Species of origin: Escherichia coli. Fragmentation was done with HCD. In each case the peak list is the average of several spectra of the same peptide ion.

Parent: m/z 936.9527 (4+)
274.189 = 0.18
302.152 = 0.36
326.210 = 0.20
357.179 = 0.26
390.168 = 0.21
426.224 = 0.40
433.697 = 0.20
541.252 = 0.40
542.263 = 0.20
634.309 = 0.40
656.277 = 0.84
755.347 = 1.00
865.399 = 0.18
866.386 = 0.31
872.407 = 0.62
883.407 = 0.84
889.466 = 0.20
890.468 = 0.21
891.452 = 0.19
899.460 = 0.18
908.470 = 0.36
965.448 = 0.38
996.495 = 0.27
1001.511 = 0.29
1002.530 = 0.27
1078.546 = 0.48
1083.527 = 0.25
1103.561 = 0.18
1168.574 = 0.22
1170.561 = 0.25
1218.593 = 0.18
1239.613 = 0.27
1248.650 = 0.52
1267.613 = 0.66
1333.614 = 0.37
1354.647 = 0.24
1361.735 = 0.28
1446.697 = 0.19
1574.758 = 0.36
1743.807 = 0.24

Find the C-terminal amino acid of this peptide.
Arginine, written R.

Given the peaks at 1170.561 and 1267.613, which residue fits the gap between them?
A gap of 97.052 fits proline (P), residue mass 97.053.

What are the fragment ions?
y3 +NHR 426.224
y4 +D 541.252
y5 +D 656.277
y6 +V 755.347
y7 +Q 883.407
y8 +L 996.495
y9 +S 1083.527
y9^2+ 542.263
y10 +S 1170.561
y11 +P 1267.613
y11^2+ 634.309
y12 +S 1354.647
y15 +PEY 1743.807
y15^2+ 872.407
y16^2+ +W 965.448
b3 +LEN 357.179
b10 1218.593
b11 +D 1333.614
b12 +L 1446.697
b13 +Q 1574.758
b15^2+ +KI 908.470
b16^2+ +W 1001.511
b20^2+ 1239.613
y7-H2O 865.399
y7-NH3 866.386
y7-NH3^2+ 433.697
b15-H2O^2+ 899.460
internal PEY 390.168

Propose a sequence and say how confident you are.
LENFSDQDRIDLQKIWPEYSPSSLQVDDNHR (firm)